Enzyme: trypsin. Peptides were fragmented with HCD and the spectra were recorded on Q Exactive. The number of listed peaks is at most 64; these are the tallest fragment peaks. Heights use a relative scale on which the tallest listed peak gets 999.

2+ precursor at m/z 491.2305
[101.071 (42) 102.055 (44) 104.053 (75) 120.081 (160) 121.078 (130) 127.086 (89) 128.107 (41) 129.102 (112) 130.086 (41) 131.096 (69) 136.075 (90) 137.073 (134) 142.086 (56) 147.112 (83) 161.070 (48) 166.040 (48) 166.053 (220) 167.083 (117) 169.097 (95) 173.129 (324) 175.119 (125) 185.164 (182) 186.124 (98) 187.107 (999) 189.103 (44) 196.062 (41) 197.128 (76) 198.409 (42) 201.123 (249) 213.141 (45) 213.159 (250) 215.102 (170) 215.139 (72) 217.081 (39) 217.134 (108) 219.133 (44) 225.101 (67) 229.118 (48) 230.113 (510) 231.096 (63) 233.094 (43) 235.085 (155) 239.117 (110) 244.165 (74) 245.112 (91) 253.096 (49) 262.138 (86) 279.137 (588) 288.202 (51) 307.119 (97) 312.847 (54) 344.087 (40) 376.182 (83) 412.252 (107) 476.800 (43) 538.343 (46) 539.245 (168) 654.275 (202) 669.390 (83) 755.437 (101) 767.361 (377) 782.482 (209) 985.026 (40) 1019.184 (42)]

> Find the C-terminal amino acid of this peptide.
K, that is, lysine.

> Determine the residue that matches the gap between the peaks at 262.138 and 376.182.
Between the peaks lies a gap of 114.044, matching asparagine (N), for which the residue mass is 114.043.

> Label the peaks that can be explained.
129.102 is y_1-H2O, 130.086 is y_1-NH3, 136.075 is Imm-Y, 147.112 is y_1, 187.107 is a_2, 215.102 is b_2, 245.112 is y_2-NH3, 262.138 is y_2, 376.182 is y_3, 539.245 is y_4, 654.275 is y_5, 767.361 is y_6

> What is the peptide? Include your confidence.
DVLDYNDK - near certain, 99%

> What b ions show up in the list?
b2.